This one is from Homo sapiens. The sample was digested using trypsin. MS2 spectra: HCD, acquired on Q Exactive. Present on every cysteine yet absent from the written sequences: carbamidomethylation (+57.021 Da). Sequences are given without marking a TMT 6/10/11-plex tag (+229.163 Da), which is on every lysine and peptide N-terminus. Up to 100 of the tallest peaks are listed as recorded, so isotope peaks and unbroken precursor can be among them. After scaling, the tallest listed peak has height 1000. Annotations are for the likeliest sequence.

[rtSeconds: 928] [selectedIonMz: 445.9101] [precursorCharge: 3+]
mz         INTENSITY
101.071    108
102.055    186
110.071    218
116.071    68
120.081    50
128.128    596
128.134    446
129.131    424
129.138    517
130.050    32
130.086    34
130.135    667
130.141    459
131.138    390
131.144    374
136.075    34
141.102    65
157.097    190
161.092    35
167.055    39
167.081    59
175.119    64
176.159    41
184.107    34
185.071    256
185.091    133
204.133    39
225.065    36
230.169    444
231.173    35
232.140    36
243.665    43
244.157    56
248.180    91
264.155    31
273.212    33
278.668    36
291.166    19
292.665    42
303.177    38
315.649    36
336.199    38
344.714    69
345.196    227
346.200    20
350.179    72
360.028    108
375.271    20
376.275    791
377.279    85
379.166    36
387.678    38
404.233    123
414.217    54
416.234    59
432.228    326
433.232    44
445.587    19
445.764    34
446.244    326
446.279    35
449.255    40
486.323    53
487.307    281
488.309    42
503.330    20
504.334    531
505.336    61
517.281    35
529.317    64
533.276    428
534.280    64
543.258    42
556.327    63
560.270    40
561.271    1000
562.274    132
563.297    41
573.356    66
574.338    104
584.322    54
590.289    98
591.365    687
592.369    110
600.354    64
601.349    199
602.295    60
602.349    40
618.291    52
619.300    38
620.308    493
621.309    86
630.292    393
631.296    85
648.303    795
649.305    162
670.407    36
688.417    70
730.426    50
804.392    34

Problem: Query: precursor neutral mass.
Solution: 1334.708 Da, i.e. (m/z − 1.00728) × 3.

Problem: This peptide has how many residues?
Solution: The peptide is 8 residues long.

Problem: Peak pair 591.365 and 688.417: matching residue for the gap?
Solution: A difference of 97.052 is observed; it matches proline (P), residue mass 97.053.

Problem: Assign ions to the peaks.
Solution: 376.275: y1, 504.334: y2, 591.365: y3, 688.417: y4, 344.714: y4^2+, 345.196: b1, 432.228: b2, 561.271: b3, 648.303: b4, 486.323: y2-H2O, 487.307: y2-NH3, 244.157: y2-NH3^2+, 573.356: y3-H2O, 574.338: y3-NH3, 670.407: y4-H2O, 336.199: y4-NH3^2+, 414.217: b2-H2O, 543.258: b3-H2O, 630.292: b4-H2O, 404.233: a2, 533.276: a3, 620.308: a4, 157.097: int(SP-CO), 167.081: int(SP-H2O), 185.091: int(SP), 101.071: Imm-Q, 102.055: Imm-E, 230.169: cleaved tag, 128.128: reporter, 128.134: reporter, 129.131: reporter, 129.138: reporter, 130.135: reporter, 130.141: reporter, 131.138: reporter, 131.144: reporter, 231.173: cleaved tag isotope, 346.200: b1 isotope, 377.279: y1 isotope, 433.232: b2 isotope, 488.309: y2-NH3 isotope, 505.336: y2 isotope, 534.280: a3 isotope, 562.274: b3 isotope, 592.369: y3 isotope, 621.309: a4 isotope, 631.296: b4-H2O isotope, 649.305: b4 isotope

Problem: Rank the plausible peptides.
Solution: DSESPSQK
Confidence: near certain